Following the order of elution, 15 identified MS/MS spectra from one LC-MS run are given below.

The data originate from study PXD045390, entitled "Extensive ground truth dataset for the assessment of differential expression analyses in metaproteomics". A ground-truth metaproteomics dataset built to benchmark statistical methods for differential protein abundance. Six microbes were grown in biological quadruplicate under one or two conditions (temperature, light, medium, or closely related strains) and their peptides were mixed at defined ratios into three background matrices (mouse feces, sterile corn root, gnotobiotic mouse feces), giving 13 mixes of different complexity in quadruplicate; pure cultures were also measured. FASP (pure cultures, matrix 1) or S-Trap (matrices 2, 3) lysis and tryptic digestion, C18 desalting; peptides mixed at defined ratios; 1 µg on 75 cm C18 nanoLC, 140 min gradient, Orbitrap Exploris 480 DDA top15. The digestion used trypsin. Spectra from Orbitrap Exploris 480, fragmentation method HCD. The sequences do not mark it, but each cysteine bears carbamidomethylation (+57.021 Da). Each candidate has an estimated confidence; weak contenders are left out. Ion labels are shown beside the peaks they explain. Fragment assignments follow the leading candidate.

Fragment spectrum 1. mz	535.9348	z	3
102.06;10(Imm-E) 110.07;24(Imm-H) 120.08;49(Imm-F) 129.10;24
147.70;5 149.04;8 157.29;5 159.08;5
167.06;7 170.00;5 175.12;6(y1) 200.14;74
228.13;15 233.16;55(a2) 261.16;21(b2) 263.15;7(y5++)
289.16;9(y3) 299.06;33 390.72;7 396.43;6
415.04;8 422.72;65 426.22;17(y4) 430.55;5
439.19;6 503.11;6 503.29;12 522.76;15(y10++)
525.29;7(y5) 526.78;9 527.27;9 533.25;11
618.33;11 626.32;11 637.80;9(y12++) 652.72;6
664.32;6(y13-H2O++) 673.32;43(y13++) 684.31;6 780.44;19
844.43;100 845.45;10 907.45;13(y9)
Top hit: FLATEHSTGHVHGGR, almost certain
Molecular formula: C69H104N24O21 | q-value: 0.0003 | Neutral mass: 1604.783 Da | Stretches of unproven order: F1-L2, T4-E5, S7-H10

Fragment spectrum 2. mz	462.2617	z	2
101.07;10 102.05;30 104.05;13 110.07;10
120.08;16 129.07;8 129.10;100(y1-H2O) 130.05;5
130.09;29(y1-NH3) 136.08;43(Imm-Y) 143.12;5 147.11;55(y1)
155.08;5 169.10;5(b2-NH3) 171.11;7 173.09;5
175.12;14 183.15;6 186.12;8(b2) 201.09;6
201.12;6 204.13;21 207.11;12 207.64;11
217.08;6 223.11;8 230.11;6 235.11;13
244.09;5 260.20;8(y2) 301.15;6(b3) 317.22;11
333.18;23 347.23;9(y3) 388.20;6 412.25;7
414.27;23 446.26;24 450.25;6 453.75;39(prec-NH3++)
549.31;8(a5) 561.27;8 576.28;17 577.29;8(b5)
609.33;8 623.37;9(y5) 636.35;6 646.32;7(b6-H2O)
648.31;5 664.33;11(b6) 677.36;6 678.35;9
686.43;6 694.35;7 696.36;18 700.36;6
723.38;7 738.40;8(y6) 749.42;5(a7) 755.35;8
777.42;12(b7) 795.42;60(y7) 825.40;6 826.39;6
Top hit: KGDYLSLK, almost certain
Molecular formula: C42H70N10O13 | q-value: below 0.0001 | Neutral mass: 922.509 Da | Stretches of unproven order: Y4-L5
Probable co-eluting peptide: MKETAESYLGEK [z=3] - y3 333.18, y4 446.26, b5 561.27, y5 609.33, y6 696.36, y7 825.40

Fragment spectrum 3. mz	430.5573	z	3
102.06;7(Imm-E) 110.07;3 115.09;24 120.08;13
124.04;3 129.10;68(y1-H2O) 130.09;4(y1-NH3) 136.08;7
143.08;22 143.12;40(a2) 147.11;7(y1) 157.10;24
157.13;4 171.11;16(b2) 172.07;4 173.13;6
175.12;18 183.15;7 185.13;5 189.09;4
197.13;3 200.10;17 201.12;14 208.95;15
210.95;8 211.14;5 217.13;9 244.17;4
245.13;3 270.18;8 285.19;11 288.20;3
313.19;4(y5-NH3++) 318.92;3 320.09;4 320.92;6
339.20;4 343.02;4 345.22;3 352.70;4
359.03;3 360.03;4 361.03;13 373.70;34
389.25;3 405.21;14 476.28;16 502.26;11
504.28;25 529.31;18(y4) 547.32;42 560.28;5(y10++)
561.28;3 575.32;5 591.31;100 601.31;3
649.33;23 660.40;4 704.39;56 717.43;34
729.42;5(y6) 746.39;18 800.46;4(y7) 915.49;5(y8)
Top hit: AVGM[Oxidation]DASLPERK, highly likely
Molecular formula: C53H92N16O19S | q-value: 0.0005 | Neutral mass: 1288.650 Da | Stretches of unproven order: A1-V2, G3-M4, S7-L8, P9-R11
Probable co-eluting peptide: GVISVTER [z=2] - b2 157.10, y1 175.12, b3 270.18, y3 405.21, y4 504.28, y5 591.31, y6 704.39

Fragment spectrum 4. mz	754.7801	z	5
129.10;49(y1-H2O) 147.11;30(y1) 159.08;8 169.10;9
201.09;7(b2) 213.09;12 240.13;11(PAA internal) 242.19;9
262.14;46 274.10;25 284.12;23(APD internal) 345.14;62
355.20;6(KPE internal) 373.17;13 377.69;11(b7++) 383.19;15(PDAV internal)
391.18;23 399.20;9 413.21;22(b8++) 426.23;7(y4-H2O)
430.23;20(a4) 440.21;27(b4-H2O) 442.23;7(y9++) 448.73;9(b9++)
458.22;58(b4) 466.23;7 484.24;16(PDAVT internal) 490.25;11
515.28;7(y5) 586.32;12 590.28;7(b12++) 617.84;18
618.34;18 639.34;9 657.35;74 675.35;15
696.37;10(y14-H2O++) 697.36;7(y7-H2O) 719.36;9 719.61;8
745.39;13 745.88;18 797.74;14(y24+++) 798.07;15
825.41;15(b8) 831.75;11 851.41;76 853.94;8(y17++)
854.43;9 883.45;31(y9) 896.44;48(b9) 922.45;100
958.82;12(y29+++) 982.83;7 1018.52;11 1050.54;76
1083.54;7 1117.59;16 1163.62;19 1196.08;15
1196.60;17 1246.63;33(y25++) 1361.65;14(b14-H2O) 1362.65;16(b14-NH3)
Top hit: AEKEAQPAAPDAVTPTAESAKPEATPEAKPAAEAPAEK, highly likely
Molecular formula: C162H261N43O60 | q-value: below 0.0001 | Neutral mass: 3768.864 Da | Stretches of unproven order: A1-E2, K3-E4, A5-P7, P10-A12, P15-K21, P22-K29, P30-E33, A34-E37
Probable co-eluting peptide: SADALKAPTYVEDK [z=2] - b2 159.08, y2 262.14, b3 274.10, b4 345.14, y3 391.18, y4 490.25, b6 586.32, y7 851.41, y8 922.45, b10 1018.52, y9 1050.54, b11 1117.59, y10 1163.62

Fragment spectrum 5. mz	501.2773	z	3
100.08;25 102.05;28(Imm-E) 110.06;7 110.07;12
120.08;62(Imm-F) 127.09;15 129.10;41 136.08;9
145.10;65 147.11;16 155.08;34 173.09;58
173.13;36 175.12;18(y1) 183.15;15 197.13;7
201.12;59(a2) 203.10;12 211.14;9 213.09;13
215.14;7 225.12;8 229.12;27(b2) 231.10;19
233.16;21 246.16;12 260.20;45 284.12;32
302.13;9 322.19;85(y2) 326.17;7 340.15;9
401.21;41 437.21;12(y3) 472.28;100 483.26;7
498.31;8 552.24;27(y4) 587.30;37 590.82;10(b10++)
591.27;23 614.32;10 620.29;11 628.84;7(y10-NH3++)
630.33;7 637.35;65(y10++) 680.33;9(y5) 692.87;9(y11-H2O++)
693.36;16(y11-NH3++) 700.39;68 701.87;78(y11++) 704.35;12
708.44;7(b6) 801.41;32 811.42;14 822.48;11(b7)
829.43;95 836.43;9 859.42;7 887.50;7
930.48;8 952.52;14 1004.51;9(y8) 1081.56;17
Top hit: VELRPLNKDDFR, almost certain
Molecular formula: C66H108N20O20 | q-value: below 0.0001 | Neutral mass: 1500.810 Da | Stretches of unproven order: L3-R4, P5-L6
Probable co-eluting peptide: ATELDPDLK [z=2] - y1 147.11, b2 173.09, y2 260.20, b3 302.13, y4 472.28, y5 587.30, y6 700.39, y7 829.43, y8 930.48

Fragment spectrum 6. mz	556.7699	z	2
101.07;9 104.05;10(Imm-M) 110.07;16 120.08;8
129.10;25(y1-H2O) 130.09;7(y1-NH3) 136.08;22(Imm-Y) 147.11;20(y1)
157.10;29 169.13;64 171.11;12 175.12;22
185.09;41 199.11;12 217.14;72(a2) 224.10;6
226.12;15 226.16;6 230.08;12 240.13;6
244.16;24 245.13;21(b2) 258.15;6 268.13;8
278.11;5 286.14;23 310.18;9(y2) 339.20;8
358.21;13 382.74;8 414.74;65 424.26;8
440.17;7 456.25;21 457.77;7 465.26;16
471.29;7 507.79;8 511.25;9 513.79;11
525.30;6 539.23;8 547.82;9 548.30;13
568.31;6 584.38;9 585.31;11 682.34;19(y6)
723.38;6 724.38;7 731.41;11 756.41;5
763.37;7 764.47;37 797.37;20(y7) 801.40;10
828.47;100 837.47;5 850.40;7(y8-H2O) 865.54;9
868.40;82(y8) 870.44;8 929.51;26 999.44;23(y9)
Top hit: LMADSGDIYK, almost certain
Molecular formula: C48H77N11O17S | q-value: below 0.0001 | Neutral mass: 1111.525 Da | Stretches of unproven order: S5-I8
Probable co-eluting peptide: SPTPM[Oxidation]LINPK [z=2] - b2 185.09, y2 244.16, b3 286.14, y4 471.29, y5 584.38, y6 731.41, y7 828.47, b8 870.44, y8 929.51

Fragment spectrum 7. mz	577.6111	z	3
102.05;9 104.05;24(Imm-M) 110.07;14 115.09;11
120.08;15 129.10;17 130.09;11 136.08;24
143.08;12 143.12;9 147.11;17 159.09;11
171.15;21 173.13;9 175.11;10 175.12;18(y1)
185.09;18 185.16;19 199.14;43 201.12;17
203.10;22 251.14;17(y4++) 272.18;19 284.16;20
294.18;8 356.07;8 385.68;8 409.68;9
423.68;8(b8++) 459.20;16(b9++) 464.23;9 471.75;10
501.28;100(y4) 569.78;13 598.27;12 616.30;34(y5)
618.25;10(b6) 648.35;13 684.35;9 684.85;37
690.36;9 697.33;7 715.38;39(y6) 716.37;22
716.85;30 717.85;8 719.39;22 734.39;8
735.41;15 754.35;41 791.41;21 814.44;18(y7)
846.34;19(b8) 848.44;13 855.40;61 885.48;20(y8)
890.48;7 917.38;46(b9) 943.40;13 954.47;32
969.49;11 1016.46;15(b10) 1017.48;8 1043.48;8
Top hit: MGAKDDPMAVVDPQTR, highly likely
Molecular formula: C71H119N21O25S2 | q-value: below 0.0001 | Neutral mass: 1729.811 Da | Stretches of unproven order: M1-D6, P7-M8, P13-T15

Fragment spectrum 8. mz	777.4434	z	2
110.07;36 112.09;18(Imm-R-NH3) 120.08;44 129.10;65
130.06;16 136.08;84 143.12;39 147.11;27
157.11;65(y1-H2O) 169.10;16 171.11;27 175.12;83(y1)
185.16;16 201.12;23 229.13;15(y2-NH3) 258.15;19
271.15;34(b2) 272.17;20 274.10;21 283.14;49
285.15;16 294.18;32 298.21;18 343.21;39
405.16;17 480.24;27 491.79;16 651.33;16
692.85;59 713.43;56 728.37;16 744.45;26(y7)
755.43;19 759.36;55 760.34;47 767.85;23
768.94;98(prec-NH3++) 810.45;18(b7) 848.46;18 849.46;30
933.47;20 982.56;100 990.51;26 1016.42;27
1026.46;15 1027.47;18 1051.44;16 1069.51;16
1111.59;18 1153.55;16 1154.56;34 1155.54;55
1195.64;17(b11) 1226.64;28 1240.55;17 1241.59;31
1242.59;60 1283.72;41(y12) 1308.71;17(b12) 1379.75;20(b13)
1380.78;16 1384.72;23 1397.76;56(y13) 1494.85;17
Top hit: RNPVLTENLTGLAR, highly likely
Molecular formula: C66H116N22O21 | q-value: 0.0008 | Neutral mass: 1552.872 Da | Stretches of unproven order: P3-E7, N8-G11

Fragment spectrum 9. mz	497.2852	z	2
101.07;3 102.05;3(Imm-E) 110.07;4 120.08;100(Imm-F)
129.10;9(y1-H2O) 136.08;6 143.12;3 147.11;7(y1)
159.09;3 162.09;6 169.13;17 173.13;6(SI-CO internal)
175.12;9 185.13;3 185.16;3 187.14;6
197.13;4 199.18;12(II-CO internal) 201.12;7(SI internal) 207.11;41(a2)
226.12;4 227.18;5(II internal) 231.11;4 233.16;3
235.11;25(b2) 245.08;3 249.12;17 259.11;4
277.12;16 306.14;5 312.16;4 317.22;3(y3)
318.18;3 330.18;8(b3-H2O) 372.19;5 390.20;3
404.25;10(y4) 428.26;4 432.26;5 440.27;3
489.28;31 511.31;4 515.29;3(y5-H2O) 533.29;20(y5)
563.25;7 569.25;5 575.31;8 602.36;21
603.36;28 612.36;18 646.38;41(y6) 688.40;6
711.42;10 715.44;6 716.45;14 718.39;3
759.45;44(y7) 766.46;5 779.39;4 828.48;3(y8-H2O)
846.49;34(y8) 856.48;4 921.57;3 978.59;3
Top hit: FSIIESGLK, almost certain
Molecular formula: C46H76N10O14 | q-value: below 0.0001 | Neutral mass: 992.556 Da | Stretches of unproven order: G7-L8
Probable co-eluting peptide: EFILGGVTR [z=2] - y1 175.12, b2 277.12, b3 390.20, y4 432.26, y5 489.28, y6 602.36, y7 715.44

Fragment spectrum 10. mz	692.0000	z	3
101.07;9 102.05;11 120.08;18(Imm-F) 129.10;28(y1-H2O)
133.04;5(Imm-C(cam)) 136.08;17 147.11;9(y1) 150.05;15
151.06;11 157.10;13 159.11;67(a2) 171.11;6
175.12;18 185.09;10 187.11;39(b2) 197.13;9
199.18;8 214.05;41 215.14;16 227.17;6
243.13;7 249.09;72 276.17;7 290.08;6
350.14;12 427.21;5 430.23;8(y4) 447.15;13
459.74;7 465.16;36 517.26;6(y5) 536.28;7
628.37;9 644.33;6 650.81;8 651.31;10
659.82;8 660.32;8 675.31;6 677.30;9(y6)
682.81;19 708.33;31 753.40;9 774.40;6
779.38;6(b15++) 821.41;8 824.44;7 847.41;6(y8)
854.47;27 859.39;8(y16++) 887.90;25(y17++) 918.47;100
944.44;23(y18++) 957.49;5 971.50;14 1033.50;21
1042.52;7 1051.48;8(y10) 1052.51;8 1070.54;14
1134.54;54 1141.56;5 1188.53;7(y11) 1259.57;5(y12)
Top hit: SVLGCANLAHGFAVCSPADK, almost certain
Molecular formula: C88H140N26O28S2 | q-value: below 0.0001 | Neutral mass: 2072.978 Da | Stretches of unproven order: S1-V2, C5-L8, G11-F12, A13-V14, P17-D19
Probable co-eluting peptide: TM[Oxidation]TDPLGDM[Oxidation]LTR [z=2] - y1 175.12, b2 249.09, y2 276.17, b3 350.14, b4 465.16, y4 536.28, y5 651.31, b6 675.31, y6 708.33, y7 821.41, y8 918.47, y9 1033.50, y10 1134.54

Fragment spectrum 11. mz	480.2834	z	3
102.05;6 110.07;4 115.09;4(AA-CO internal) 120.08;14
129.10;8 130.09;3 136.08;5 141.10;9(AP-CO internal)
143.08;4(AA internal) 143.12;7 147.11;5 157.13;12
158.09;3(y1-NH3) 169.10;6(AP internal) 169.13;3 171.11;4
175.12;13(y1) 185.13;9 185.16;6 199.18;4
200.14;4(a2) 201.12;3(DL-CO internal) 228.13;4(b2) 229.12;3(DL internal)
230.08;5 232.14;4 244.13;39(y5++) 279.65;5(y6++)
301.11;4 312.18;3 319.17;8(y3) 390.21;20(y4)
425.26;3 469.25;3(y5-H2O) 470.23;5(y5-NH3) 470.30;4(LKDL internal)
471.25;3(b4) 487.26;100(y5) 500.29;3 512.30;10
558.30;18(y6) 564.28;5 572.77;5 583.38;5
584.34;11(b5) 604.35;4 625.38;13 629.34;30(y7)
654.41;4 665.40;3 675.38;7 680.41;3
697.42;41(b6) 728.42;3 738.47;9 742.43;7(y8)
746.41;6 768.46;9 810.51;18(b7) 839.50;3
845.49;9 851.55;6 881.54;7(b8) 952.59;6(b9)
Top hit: NLKDLLLAAPAGSR, almost certain
Molecular formula: C63H111N19O19 | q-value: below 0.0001 | Neutral mass: 1437.828 Da | Stretches of unproven order: N1-L2, K3-D4, G12-S13
Probable co-eluting peptide: IADNATLILSLHR [z=3] - b2 185.13, y2 312.18, y3 425.26, y4 512.30, y5 625.38, y7 851.55

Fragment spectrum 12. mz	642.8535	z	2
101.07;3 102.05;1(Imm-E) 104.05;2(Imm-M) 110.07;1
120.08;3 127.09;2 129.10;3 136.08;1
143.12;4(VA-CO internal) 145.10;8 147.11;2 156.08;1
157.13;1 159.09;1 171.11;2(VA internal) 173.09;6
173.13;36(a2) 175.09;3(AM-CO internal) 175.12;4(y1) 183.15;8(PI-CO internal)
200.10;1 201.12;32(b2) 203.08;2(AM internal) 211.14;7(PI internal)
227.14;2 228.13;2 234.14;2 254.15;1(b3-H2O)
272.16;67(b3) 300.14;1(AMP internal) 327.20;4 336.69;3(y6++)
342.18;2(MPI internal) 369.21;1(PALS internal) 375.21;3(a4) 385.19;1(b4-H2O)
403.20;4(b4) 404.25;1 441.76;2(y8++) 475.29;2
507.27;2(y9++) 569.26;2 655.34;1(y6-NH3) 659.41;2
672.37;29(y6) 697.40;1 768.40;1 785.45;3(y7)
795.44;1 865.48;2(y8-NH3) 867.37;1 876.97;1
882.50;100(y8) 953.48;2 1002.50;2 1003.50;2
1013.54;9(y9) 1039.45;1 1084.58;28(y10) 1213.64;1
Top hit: TVAMPIPALSER, almost certain
Molecular formula: C56H97N15O17S | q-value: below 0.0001 | Neutral mass: 1283.692 Da | Stretches of unproven order: T1-V2, P7-E11

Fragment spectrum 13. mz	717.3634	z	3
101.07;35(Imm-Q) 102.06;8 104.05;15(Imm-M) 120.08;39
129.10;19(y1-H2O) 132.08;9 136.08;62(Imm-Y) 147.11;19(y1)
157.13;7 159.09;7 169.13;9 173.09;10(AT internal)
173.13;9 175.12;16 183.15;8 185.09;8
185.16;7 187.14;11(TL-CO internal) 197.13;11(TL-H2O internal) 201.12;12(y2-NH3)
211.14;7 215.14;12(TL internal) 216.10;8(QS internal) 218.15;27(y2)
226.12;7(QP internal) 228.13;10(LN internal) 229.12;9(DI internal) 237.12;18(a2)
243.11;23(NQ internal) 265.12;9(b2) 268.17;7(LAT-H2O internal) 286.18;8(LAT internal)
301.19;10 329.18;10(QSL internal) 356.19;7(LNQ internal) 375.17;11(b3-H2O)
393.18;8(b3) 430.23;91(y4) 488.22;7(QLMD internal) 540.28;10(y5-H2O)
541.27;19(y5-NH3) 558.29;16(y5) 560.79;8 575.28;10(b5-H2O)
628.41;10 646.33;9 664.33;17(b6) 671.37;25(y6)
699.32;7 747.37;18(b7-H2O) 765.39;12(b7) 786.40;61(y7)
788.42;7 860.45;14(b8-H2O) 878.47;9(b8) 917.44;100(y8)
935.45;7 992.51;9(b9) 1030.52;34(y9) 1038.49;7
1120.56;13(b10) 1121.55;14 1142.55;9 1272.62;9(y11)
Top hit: YTQSLATLNQLMDIQPDAK, almost certain
Molecular formula: C93H152N24O32S | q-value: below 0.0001 | Neutral mass: 2149.068 Da | Stretches of unproven order: Y1-T2, S4-A6, P16-D17

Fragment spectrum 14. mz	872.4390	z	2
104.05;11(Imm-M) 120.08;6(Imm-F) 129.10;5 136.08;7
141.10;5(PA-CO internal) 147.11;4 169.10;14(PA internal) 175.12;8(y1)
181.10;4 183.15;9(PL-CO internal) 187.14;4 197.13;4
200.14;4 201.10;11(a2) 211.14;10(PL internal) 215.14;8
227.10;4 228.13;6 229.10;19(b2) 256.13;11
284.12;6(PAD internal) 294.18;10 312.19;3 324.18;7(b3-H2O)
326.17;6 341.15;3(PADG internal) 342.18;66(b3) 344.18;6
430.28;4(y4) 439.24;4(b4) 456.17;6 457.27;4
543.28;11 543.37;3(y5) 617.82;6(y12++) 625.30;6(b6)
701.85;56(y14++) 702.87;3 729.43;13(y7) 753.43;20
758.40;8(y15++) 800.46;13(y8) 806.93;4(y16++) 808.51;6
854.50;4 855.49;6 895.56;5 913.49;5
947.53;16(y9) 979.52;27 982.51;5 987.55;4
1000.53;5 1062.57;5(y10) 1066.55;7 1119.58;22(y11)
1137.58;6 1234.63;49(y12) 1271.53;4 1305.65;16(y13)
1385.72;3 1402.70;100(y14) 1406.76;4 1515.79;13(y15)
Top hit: MPLPADGDFAGELAALR, almost certain
Molecular formula: C77H122N20O24S | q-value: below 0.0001 | Neutral mass: 1742.863 Da | Stretches of unproven order: G11-E12, A14-L16

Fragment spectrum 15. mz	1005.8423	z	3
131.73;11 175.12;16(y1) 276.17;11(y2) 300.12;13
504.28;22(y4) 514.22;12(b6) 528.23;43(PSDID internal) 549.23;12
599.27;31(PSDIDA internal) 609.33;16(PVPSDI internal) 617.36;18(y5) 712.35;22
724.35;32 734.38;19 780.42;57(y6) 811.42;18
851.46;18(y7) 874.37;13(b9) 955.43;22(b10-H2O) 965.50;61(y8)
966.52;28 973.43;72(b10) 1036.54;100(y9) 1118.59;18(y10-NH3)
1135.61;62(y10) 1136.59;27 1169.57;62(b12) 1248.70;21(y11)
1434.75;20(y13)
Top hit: GEAGAQSCLVPVPSDIDALVANAYLDLTR, almost certain
Molecular formula: C130H211N35O45S | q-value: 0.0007 | Neutral mass: 3014.505 Da | Stretches of unproven order: G1-Q6, S7-L9, P11-V12, P13-I16, D17-A18, D26-L27